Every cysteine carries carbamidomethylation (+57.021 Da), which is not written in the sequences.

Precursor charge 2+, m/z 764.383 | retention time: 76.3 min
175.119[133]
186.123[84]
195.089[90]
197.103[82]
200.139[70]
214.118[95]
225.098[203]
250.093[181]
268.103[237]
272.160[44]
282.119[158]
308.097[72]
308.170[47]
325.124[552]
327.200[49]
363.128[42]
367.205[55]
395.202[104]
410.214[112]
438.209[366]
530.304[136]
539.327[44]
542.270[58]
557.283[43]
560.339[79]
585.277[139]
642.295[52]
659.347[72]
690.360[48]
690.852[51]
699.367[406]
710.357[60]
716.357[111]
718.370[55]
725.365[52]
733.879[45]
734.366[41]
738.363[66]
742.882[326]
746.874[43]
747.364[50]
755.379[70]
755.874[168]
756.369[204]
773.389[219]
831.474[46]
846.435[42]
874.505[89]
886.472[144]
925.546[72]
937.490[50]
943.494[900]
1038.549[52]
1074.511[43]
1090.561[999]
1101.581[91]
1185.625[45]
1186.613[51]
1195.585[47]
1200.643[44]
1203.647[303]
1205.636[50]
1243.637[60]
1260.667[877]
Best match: [Carbamyl]-SHGLFGLNENQLR (prob. 0.99)
PTMs: carbamylation on the N-terminus
Bonds covered: 10 of 12
Labelled peaks: 175.119 = y1, 195.089 = internal HG, 250.093 = b2-H2O, 268.103 = b2, 308.170 = internal HGL, 325.124 = b3, 410.214 = a4, 438.209 = b4, 530.304 = y4, 557.283 = a5, 585.277 = b5, 642.295 = b6, 659.347 = y5, 690.360 = y12-H2O^2, 690.852 = y12-NH3^2, 699.367 = y12^2, 755.379 = b7, 755.874 = precursor-NH3^2, 756.369 = y6-NH3, 773.389 = y6, 886.472 = y7, 943.494 = y8, 1090.561 = y9, 1185.625 = y10-H2O, 1186.613 = y10-NH3, 1203.647 = y10, 1243.637 = y11-NH3, 1260.667 = y11

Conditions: Sample origin: Homo sapiens. Sample details: strain: NB4; material: cells; medium: RPMI-1640; method: label-free nanoLC-MS/MS, Q Exactive, Top10 HCD. Digestion: trypsin. Fragment ions were generated by HCD.